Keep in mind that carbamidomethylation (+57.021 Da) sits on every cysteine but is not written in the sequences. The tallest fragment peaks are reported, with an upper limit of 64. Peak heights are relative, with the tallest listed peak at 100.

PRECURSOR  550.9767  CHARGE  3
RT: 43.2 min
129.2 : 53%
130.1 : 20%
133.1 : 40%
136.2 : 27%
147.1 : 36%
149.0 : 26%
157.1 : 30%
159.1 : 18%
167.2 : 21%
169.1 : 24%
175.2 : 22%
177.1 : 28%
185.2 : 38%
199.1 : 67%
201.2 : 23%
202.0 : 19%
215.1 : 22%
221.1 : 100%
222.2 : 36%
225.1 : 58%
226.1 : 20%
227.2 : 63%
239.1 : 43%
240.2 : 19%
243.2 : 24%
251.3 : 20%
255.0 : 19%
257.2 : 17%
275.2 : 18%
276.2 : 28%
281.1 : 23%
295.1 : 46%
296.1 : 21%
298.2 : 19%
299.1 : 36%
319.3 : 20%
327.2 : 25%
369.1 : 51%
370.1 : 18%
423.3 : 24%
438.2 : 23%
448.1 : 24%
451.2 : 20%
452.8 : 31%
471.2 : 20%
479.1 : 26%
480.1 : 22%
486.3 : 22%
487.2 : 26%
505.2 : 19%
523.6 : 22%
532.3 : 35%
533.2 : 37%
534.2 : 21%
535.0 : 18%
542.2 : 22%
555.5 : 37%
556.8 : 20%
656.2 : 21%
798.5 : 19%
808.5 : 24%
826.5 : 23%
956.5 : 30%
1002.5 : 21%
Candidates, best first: {"LLLVANAGTAAVGHTDK": "more likely than not"}
Measured neutral mass: 1649.908 Da
Assigned peaks: 129.2 (y1-18); 147.1 (y1); 199.1 (a2); 227.2 (b2); 438.2 (y14^3); 479.1 (y10^2); 656.2 (y6 or y14^2); 798.5 (y8); 956.5 (y10)

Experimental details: Organism(s): Homo sapiens. Sample details: run type: fraction series; strain: HCCLM3; material: cultured cells; health: hepatocellular carcinoma; medium: DMEM with 10% fetal bovine serum; extract: whole-cell lysate tryptic peptides, high-pH reversed-phase fractionated; fraction: 2. The protease used was trypsin. The peptide ions were fragmented by HCD; the mass spectrometer was Q Exactive HF. MS2 resolution: low (0.5 m/z tolerance).